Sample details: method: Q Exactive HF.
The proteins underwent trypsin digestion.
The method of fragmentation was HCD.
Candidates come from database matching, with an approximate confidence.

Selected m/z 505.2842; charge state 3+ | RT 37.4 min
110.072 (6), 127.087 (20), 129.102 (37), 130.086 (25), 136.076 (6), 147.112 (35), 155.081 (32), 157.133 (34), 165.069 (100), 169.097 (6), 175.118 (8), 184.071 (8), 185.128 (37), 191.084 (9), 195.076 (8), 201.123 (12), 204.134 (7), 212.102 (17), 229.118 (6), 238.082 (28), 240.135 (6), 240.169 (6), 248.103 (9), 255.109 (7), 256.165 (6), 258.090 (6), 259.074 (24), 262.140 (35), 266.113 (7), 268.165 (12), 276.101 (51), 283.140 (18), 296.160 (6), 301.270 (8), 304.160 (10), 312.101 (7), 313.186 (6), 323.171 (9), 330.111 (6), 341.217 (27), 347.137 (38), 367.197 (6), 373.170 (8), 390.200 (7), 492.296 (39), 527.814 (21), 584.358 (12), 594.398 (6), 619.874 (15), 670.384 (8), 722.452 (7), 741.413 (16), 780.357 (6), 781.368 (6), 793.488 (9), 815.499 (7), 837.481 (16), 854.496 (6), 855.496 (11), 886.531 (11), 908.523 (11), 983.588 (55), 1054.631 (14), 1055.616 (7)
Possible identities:
1. M[Oxidation]QAIAPAAK[Methyl]VLQDK (prob. 0.85)
Modifications: oxidation on M1 and methylation on K9
Precursor mass error: -1.7 ppm
Intensity explained: 52%
Backbone bonds with an ion: 9 of 13
Precursor neutral mass: 1512.831 Da
Order not fixed by the main ion series: M1-Q2, A8-L11
Peaks accounted for:
129.10 → y1-H2O
130.09 → y1-NH3
147.11 → y1
212.10 → b2-CH4SO
240.14 → internal APA
248.10 → a2
256.17 → internal AIA
258.09 → b2-H2O
259.07 → b2-NH3
262.14 → y2
276.10 → b2
283.14 → b3-CH4SO
313.19 → internal QAI
330.11 → b3-NH3
341.22 → internal VLQ
347.14 → b3
373.17 → y3-NH3
390.20 → y3
492.30 → y9 2+
527.81 → y10 2+
584.36 → y11 2+
594.40 → internal PAAK[Methyl]VL
619.87 → y12 2+
815.50 → y7
886.53 → y8
983.59 → y9
1054.63 → y10